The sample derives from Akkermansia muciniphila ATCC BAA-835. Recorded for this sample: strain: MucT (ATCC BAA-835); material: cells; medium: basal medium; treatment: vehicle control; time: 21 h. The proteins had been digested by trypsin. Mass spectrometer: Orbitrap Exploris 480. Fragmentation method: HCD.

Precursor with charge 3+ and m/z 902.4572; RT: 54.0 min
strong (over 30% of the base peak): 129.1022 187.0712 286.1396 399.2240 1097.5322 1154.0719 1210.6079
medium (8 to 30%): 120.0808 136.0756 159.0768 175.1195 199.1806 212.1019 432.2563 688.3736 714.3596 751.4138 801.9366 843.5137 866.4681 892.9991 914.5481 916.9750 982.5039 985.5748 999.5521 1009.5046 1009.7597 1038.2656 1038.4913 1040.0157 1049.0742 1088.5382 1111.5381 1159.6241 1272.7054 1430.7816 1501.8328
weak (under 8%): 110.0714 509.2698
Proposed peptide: DAVLIDDMTETAGTLC[Propionamide]AAANILKER [0.70]
Measured neutral mass: 2704.350 Da
Annotation: 159.0768 is a2, 175.1195 is y1, 187.0712 is b2, 286.1396 is b3, 399.2240 is b4, 432.2563 is y3, 751.4138 is y14^2, 801.9366 is y15^2, 843.5137 is y7, 866.4681 is y16^2, 914.5481 is y8, 916.9750 is y17^2, 982.5039 is y18^2, 985.5748 is y9, 1040.0157 is y19^2, 1088.5382 is y20-H2O^2, 1097.5322 is y20^2, 1154.0719 is y21^2, 1159.6241 is y10, 1210.6079 is y22^2, 1272.7054 is y11, 1430.7816 is y13, 1501.8328 is y14